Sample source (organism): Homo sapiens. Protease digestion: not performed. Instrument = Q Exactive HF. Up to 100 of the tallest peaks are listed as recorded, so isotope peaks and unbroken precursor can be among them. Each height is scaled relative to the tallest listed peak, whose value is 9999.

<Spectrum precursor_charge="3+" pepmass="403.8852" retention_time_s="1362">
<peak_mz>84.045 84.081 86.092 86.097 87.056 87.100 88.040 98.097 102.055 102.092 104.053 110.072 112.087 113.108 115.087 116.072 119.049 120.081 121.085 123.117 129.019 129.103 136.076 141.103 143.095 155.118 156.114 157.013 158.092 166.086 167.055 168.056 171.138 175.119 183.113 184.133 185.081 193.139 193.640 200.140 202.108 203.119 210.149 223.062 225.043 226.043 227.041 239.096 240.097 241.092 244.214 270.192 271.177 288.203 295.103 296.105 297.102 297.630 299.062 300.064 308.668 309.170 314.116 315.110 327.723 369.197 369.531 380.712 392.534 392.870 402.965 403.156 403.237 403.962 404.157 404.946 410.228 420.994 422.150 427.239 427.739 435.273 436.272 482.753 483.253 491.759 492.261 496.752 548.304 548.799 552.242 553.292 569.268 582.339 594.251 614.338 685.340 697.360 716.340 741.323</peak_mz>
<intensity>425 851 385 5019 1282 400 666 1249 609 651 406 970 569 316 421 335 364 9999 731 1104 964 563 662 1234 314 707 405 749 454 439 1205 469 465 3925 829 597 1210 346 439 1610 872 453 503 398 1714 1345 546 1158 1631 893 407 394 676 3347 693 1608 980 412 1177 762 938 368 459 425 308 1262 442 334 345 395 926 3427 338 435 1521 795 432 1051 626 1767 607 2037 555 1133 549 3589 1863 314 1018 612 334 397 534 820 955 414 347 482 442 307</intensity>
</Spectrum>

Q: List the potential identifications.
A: NLERDFFLR - 99%

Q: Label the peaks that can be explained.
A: 84.05 is Imm-E-H2O, 86.10 is Imm-L/I, 87.06 is a1, 87.10 is Imm-L/I isotope, 88.04 is Imm-D, 102.06 is Imm-E, 112.09 is Imm-R-NH3, 120.08 is Imm-F, 121.09 is Imm-F isotope, 158.09 is y1-NH3, 175.12 is y1, 200.14 is a2, 270.19 is y2-H2O, 271.18 is y2-NH3, 288.20 is y2, 427.24 is y6^2+, 427.74 is y6^2+ isotope, 435.27 is y3, 436.27 is y3 isotope, 482.75 is y7-H2O^2+, 483.25 is y7-H2O^2+ isotope, 491.76 is y7^2+, 492.26 is y7^2+ isotope, 548.30 is y8^2+, 582.34 is y4, 697.36 is y5